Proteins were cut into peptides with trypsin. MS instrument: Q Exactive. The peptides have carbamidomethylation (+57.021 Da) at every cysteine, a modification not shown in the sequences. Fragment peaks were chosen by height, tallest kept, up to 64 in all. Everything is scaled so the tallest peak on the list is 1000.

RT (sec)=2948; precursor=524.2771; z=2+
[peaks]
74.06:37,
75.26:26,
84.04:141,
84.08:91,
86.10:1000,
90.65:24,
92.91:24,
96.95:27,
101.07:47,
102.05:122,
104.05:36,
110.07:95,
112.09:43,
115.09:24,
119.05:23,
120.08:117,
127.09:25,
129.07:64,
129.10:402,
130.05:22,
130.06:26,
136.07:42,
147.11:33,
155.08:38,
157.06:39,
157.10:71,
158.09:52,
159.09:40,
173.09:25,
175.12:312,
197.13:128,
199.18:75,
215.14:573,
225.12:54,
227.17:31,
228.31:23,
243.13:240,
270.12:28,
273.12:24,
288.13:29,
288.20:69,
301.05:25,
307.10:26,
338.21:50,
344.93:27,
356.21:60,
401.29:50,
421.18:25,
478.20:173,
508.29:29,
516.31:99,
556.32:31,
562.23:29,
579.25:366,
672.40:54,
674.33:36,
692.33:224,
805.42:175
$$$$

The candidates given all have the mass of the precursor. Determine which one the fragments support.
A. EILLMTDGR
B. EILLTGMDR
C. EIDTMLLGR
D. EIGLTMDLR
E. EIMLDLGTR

Final answer: B, EILLTGMDR. Series b and y, matched ions: 6 for A, 8 for B, 3 for C, 4 for D and 3 for E.

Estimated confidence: 99%
Matched peaks:
| m/z | ion |
|---|---|
| 74.06 | imm(T) |
| 84.04 | imm(E-H2O) |
| 86.10 | imm(L/I) |
| 102.05 | a1 |
| 104.05 | imm(M) |
| 112.09 | imm(R-NH3) |
| 158.09 | y1-NH3 |
| 175.12 | y1 |
| 199.18 | int(IL-CO) |
| 215.14 | a2 |
| 225.12 | b2-H2O |
| 227.17 | int(IL) |
| 243.13 | b2 |
| 273.12 | y2-NH3 |
| 338.21 | b3-H2O |
| 356.21 | b3 |
| 421.18 | y3 |
| 478.20 | y4 |
| 562.23 | y5-NH3 |
| 579.25 | y5 |
| 674.33 | y6-H2O |
| 692.33 | y6 |
| 805.42 | y7 |